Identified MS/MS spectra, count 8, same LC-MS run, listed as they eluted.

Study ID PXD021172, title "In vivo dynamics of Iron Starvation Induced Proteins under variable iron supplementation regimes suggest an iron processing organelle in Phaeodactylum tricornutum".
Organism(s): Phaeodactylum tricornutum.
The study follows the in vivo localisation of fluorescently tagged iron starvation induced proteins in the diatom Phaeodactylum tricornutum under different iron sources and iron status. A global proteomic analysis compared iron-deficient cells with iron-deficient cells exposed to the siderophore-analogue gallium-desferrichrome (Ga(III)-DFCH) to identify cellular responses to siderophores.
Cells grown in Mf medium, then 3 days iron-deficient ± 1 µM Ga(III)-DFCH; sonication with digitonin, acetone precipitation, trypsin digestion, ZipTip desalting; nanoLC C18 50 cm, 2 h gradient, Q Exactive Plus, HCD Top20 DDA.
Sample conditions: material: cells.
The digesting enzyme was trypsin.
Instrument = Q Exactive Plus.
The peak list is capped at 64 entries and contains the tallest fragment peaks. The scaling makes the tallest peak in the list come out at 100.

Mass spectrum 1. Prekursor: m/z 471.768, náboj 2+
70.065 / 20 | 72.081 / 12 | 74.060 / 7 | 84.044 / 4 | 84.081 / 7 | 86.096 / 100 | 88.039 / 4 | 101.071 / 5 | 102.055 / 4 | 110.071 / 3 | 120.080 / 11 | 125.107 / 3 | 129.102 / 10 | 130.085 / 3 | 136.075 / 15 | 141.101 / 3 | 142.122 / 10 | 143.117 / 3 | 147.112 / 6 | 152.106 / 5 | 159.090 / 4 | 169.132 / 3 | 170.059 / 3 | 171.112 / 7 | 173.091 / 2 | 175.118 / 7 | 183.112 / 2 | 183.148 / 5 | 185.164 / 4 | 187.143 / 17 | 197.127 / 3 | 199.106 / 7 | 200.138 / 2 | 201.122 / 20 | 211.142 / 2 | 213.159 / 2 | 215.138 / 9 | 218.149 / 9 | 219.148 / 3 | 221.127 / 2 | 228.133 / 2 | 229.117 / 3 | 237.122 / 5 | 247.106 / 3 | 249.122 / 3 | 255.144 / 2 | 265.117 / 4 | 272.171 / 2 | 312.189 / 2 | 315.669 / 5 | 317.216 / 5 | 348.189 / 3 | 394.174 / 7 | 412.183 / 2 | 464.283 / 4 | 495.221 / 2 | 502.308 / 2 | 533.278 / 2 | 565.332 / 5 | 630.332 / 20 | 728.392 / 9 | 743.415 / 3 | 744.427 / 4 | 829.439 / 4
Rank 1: LTYTFVAK
ID confidence: very high, 99%
Modifications: none | Bonds covered: 7 of 7 | Species: Phaeodactylum tricornutum
Fragment annotation: 72.081 -> V immonium | 74.060 -> T immonium | 84.081 -> K-NH3 immonium | 86.096 -> L/I immonium | 120.080 -> F immonium | 129.102 -> y1-H2O | 130.085 -> y1-NH3 | 136.075 -> Y immonium | 143.117 -> internal VA-CO | 147.112 -> y1 | 171.112 -> internal VA | 187.143 -> a2 | 197.127 -> b2-H2O | 200.138 -> y2-H2O | 201.122 -> y2-NH3 | 215.138 -> b2 | 218.149 -> y2 | 221.127 -> internal TF-CO | 237.122 -> internal TY-CO | 247.106 -> internal TY-H2O | 249.122 -> internal TF | 265.117 -> internal TY | 317.216 -> y3 | 348.189 -> internal TFV | 394.174 -> internal YTF-H2O | 412.183 -> internal YTF | 464.283 -> y4 | 565.332 -> y5 | 728.392 -> y6 | 829.439 -> y7

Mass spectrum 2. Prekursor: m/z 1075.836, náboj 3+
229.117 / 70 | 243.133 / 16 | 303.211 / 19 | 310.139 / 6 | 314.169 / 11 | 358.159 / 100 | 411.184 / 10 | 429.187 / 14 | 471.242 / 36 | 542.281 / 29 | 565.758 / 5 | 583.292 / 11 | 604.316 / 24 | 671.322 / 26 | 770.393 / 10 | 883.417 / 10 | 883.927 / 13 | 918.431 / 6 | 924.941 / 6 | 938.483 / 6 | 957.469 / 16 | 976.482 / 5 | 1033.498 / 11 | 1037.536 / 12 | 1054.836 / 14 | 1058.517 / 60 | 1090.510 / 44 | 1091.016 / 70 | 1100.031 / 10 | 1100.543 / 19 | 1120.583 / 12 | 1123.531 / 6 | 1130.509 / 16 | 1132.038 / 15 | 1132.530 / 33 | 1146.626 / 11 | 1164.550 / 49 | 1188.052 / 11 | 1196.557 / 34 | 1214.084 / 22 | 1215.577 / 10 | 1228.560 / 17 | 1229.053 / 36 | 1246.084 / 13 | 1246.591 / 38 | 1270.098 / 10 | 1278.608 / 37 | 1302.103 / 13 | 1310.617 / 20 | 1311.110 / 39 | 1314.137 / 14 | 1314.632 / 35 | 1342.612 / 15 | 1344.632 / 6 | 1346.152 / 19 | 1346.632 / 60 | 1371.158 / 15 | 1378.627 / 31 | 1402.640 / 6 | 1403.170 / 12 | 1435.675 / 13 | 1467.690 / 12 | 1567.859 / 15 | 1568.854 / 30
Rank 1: DIELAEVEM[Oxidation]PGLM[Oxidation]AC[Carbamidomethyl]REEYGPAKPFGGAR
ID confidence: high, 90%
Modifications: oxidation on M9, oxidation on M13 and carbamidomethylation on C15 | Bonds covered: 10 of 28 | Species: Phaeodactylum tricornutum
Fragment annotation: 229.117 -> b2 | 314.169 -> internal ELA | 358.159 -> b3 | 471.242 -> b4 | 542.281 -> b5 | 604.316 -> y6 | 671.322 -> b6 | 770.393 -> b7 | 883.417 -> y16++ | 1058.517 -> y20-CH4SO++ | 1090.510 -> y20++ | 1091.016 -> y20++ 13C | 1120.583 -> y11 | 1196.557 -> y22-CH4SO++ | 1228.560 -> y22++ | 1229.053 -> y22++ 13C | 1310.617 -> y24-CH4SO++ | 1311.110 -> y24-CH4SO++ 13C | 1342.612 -> y24++ | 1467.690 -> b14-CH4SO

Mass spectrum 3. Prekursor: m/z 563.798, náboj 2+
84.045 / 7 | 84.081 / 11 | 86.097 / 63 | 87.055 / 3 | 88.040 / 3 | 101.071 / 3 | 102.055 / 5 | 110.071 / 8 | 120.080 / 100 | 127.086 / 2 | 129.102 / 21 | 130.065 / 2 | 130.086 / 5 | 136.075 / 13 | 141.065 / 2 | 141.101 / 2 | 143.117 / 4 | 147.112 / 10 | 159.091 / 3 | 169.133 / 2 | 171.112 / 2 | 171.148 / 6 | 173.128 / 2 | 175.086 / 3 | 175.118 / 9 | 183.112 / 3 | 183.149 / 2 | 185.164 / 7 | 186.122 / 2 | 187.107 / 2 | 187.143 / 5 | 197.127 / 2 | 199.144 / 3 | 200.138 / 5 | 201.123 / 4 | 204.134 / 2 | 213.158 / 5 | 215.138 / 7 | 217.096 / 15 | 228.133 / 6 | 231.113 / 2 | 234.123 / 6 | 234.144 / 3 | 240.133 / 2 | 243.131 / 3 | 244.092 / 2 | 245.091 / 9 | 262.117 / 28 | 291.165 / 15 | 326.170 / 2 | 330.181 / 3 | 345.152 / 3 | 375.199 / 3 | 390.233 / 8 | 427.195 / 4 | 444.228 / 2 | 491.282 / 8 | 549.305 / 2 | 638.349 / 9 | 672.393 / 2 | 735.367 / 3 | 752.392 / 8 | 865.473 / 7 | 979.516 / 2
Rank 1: FNLNFTVGSK
ID confidence: very high, 99%
Modifications: none | Bonds covered: 9 of 9 | Species: Phaeodactylum tricornutum
Fragment annotation: 84.081 -> K-NH3 immonium | 86.097 -> L/I immonium | 87.055 -> N immonium | 120.080 -> F immonium | 129.102 -> y1-H2O | 130.086 -> y1-NH3 | 147.112 -> y1 | 173.128 -> internal TV-CO | 183.112 -> internal TV-H2O | 200.138 -> internal NL-CO | 201.123 -> internal TV | 228.133 -> internal NL | 234.123 -> a2 | 234.144 -> y2 | 245.091 -> b2-NH3 | 262.117 -> b2 | 291.165 -> y3 | 375.199 -> b3 | 390.233 -> y4 | 491.282 -> y5 | 638.349 -> y6 | 735.367 -> y7-NH3 | 752.392 -> y7 | 865.473 -> y8 | 979.516 -> y9

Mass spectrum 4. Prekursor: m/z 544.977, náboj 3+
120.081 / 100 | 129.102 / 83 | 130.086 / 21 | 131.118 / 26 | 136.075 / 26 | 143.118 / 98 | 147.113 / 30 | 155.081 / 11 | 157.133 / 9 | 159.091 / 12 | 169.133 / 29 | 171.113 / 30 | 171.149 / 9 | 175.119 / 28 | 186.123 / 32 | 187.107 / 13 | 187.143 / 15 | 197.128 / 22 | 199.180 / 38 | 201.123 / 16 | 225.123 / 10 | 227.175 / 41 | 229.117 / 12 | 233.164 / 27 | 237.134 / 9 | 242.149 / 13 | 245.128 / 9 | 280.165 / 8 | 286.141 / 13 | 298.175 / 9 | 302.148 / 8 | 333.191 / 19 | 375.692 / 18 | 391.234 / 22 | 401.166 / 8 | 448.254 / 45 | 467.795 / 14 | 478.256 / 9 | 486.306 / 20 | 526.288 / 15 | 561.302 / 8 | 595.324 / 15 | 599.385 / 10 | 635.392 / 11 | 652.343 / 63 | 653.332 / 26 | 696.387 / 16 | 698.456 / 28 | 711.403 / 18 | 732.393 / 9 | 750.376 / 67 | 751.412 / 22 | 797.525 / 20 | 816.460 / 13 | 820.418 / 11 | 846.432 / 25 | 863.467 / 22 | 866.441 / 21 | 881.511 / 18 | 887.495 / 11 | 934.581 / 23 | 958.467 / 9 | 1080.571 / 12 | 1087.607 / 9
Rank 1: AGLDDQVHVVIPTLR
ID confidence: high, 90%
Modifications: none | Bonds covered: 7 of 14 | Species: Phaeodactylum tricornutum
Fragment annotation: 175.119 -> y1 | 186.123 -> y3-H2O++ | 242.149 -> b3 | 467.795 -> y8++ | 486.306 -> y4 | 599.385 -> y5 | 696.387 -> y12++ | 698.456 -> y6 | 797.525 -> y7 | 934.581 -> y8
Another precursor seems to contribute: AVGKPVTLDVGFGPFK [z=3] - 147.113 -> y1 | 171.113 -> b2 | 391.234 -> y3 | 448.254 -> y4 | 595.324 -> y5 | 652.343 -> y6 | 751.412 -> y7 | 866.441 -> y8 | 881.511 -> b9 | 1080.571 -> y10

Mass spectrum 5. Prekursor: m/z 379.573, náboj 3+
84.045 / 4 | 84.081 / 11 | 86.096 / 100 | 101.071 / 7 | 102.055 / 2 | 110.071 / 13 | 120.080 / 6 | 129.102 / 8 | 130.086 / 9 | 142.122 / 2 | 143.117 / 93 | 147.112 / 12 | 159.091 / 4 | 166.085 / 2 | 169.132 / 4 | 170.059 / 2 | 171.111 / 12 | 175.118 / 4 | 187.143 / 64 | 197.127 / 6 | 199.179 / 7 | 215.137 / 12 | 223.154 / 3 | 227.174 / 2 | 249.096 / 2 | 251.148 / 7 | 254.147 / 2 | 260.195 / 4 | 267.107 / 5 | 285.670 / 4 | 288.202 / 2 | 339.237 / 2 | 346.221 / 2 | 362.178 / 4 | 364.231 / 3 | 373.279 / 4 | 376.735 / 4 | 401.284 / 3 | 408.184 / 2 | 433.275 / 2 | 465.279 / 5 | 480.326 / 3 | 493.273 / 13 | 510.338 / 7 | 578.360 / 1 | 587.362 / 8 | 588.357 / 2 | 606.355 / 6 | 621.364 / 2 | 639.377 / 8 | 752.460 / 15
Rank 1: GLTLLEHLIK
ID confidence: very high, 99%
Modifications: none | Bonds covered: 8 of 9 | Species: Phaeodactylum tricornutum
Fragment annotation: 84.045 -> E-H2O immonium | 84.081 -> K-NH3 immonium | 86.096 -> L/I immonium | 102.055 -> E immonium | 110.071 -> H immonium | 129.102 -> y1-H2O | 130.086 -> y1-NH3 | 143.117 -> a2 | 147.112 -> y1 | 171.111 -> b2 | 187.143 -> y3++ | 197.127 -> internal LT-H2O | 199.179 -> internal LL-CO | 215.137 -> internal LT | 223.154 -> internal HL-CO | 227.174 -> internal LL | 249.096 -> internal EH-H2O | 251.148 -> internal HL | 254.147 -> b3-H2O | 260.195 -> y2 | 267.107 -> internal EH | 364.231 -> internal HLI | 373.279 -> y3 | 376.735 -> y6++ | 433.275 -> y7++ | 493.273 -> internal LLEH | 510.338 -> y4 | 621.364 -> y5-H2O | 639.377 -> y5 | 752.460 -> y6

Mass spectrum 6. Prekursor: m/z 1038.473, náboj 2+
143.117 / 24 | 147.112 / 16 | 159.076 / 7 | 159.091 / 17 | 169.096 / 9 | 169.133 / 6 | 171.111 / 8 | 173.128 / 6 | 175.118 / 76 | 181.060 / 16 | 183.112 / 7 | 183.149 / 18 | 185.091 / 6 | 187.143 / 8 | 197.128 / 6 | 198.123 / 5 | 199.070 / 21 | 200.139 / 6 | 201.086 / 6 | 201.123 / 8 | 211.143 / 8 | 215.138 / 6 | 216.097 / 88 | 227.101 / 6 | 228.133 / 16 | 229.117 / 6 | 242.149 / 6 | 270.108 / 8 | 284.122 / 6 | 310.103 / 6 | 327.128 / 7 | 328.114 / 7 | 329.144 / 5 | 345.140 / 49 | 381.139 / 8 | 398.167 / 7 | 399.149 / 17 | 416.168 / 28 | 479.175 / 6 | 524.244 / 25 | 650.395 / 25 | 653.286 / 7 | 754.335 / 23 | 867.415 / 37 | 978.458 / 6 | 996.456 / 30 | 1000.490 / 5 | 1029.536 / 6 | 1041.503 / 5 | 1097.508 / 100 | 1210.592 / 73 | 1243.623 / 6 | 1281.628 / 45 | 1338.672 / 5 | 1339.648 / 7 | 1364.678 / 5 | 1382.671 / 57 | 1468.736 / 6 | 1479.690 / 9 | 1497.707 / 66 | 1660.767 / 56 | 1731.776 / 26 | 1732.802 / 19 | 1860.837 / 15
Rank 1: SQEAYDTAITELTESFDR
ID confidence: very high, 99%
Modifications: none | Bonds covered: 14 of 17 | Species: Phaeodactylum tricornutum
Fragment annotation: 175.118 -> y1 | 187.143 -> internal IT-CO | 197.128 -> internal IT-H2O | 199.070 -> b2-NH3 | 201.086 -> internal EA | 215.138 -> internal IT | 216.097 -> b2 | 327.128 -> b3-H2O | 328.114 -> b3-NH3 | 329.144 -> internal QEA | 345.140 -> b3 | 398.167 -> b4-H2O | 399.149 -> b4-NH3 | 479.175 -> internal EAYD | 524.244 -> y4 | 653.286 -> y5 | 754.335 -> y6 | 867.415 -> y7 | 978.458 -> y8-H2O | 996.456 -> y8 | 1097.508 -> y9 | 1210.592 -> y10 | 1281.628 -> y11 | 1364.678 -> y12-H2O | 1382.671 -> y12 | 1479.690 -> y13-H2O | 1497.707 -> y13 | 1660.767 -> y14 | 1860.837 -> y16

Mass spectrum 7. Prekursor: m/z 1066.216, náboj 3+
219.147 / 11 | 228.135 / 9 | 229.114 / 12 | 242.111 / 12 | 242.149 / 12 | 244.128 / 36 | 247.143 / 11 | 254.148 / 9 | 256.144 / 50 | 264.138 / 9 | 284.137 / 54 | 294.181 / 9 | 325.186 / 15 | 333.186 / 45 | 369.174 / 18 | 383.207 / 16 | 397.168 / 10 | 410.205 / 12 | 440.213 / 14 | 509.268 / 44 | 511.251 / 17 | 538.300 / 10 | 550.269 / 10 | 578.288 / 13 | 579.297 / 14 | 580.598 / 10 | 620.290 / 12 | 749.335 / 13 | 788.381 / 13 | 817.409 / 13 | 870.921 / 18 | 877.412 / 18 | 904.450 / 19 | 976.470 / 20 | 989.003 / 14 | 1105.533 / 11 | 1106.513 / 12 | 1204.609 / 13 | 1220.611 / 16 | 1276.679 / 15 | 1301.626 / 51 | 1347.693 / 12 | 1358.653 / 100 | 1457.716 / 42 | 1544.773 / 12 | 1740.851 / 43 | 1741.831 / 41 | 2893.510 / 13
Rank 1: VFFPNLDAPLTIQPWVGPVEVQEATDGTR
ID confidence: high, 90%
Modifications: none | Bonds covered: 12 of 28 | Species: Phaeodactylum tricornutum
Fragment annotation: 219.147 -> a2 | 228.135 -> internal NL | 242.149 -> internal IQ | 247.143 -> b2 | 254.148 -> internal VGP | 256.144 -> internal PW-CO | 284.137 -> internal PW | 325.186 -> internal PNL | 333.186 -> y3 | 383.207 -> internal PWV | 440.213 -> internal PNLD | 511.251 -> internal PNLDA | 620.290 -> y6 | 749.335 -> y7 | 870.921 -> y16++ | 877.412 -> y8 | 904.450 -> b8 | 976.470 -> y9 | 1105.533 -> y10 | 1301.626 -> y12 | 1358.653 -> y13 | 1457.716 -> y14 | 1740.851 -> y16

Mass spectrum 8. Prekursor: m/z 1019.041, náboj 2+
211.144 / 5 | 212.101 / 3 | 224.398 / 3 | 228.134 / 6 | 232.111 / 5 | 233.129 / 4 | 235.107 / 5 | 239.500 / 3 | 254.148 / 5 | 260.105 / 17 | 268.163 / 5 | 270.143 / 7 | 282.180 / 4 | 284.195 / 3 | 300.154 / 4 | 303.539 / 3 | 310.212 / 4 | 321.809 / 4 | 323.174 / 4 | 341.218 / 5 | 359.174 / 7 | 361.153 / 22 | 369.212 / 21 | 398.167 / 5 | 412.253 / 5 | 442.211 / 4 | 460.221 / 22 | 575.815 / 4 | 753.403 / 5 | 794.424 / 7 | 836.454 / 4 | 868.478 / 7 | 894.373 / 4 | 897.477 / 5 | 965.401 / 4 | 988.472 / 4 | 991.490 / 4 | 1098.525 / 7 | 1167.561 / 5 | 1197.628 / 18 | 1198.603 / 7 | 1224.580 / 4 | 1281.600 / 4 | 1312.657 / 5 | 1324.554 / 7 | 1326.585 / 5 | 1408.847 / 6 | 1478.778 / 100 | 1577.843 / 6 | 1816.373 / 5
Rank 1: TVC[Carbamidomethyl]VVPAIVAMASGIMVYR
ID confidence: high, 90%
Modifications: carbamidomethylation on C3 | Bonds covered: 4 of 18 | Species: Phaeodactylum tricornutum
Fragment annotation: 232.111 -> internal VC[Carbamidomethyl]-CO | 260.105 -> internal VC[Carbamidomethyl] | 268.163 -> internal VPA | 282.180 -> internal PAI | 284.195 -> internal AIV | 359.174 -> internal VC[Carbamidomethyl]V | 361.153 -> b3 | 442.211 -> b4-H2O | 460.221 -> b4 | 1098.525 -> y10 | 1478.778 -> y14 | 1577.843 -> y15